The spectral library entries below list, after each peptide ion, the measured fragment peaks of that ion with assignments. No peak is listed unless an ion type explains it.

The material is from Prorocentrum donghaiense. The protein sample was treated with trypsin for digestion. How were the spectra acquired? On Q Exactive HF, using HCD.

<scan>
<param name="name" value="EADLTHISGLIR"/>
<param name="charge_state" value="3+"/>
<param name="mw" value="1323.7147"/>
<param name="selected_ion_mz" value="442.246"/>
<mass_to_charge>102.055 110.071 173.092 175.118 183.076 271.176 288.203 298.103 352.195 458.306 467.227 545.339 658.424 795.481</mass_to_charge>
<int>28 81 20 47 34 6 12 12 19 23 11 100 80 17</int>
<label>"a1" "Imm-H" "a2" "y1" "b2-H2O" "y2-NH3" "y2" "b3-H2O" "internal-LTH" "y4" "internal-DLTH" "y5" "y6" "y7"</label>
</scan>
Confidence: firm, 99%

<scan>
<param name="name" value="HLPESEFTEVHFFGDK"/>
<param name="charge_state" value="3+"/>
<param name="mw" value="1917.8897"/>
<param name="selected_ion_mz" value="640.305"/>
<mass_to_charge>102.055 110.071 120.081 129.102 130.086 147.113 199.107 223.155 227.102 251.150 262.139 314.134 319.161 443.176 466.229 613.295 693.315 750.354 849.423 1079.513 1442.662</mass_to_charge>
<int>14 89 27 16 13 21 20 100 26 85 5 5 7 5 16 6 4 14 5 4 5</int>
<label>"Imm-E" "Imm-H" "Imm-F" "y1-H2O" "y1-NH3" "y1" "internal-PE-CO" "a2" "internal-PE" "b2" "y2" "internal-PES" "y3" "internal-PESE" "y4" "y5" "b6" "y6" "y7" "y9" "y12"</label>
</scan>
Confidence: firm, 99%

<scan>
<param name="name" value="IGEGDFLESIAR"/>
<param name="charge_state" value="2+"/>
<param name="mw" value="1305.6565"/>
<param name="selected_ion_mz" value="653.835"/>
<mass_to_charge>102.055 120.081 143.118 157.133 159.076 171.113 175.119 183.112 185.128 187.071 201.122 215.138 243.134 244.093 246.155 300.154 359.119 446.271 575.315 688.397 835.467 950.489 1007.512 1136.549 1193.577</mass_to_charge>
<int>60 100 25 20 29 74 51 16 8 48 22 20 21 22 19 23 23 52 89 79 81 30 88 23 94</int>
<label>"Imm-E" "Imm-F" "a2" "internal-IA-CO" "internal-GE-CO" "b2" "y1" "internal-SI-H2O" "internal-IA" "internal-GE" "internal-SI" "internal-LE-CO" "internal-LE" "internal-GEG" "y2" "b3" "internal-GEGD" "y4" "y5" "y6" "y7" "y8" "y9" "y10" "y11"</label>
</scan>
Confidence: firm, 99%